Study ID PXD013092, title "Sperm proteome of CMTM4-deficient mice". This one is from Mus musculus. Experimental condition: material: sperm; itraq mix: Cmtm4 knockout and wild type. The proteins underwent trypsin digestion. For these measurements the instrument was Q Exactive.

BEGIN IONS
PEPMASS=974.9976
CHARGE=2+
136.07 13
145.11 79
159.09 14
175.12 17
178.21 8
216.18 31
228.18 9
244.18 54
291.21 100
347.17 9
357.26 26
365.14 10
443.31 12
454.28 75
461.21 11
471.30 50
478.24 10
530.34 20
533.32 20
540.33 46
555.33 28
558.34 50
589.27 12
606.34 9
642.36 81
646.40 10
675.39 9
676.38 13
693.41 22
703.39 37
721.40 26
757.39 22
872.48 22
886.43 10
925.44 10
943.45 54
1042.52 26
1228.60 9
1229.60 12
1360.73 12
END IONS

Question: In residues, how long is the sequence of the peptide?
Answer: The peptide has 14 residues.

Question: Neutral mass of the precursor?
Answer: Taking the proton mass 1.00728 off the m/z and then multiplying by 2 gives 1947.981 Da.

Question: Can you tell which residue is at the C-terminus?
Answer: K, that is, lysine.

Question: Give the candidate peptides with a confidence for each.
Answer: (itraq4)-VLNSYWVGEDSTYK(itraq4) (prob. 0.99)

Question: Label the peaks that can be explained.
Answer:
mz,ion
136.07,imm Y
145.11,tag ion
159.09,imm W
216.18,a(1)
244.18,b(1)
291.21,y(1)
357.26,b(2)
365.14,int NSY
443.31,a(3)
454.28,y(2)
471.30,b(3)
530.34,a(4)
540.33,b(4)-H2O
555.33,y(3)
558.34,b(4)
642.36,y(4)
693.41,a(5)
703.39,b(5)-H2O
721.40,b(5)
757.39,y(5)
886.43,y(6)
925.44,y(7)-H2O
943.45,y(7)
1042.52,y(8)
1228.60,y(9)
1229.60,y(9) iso1

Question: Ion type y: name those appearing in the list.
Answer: y1, y2, y3, y4, y5, y6, y7, y8 and y9.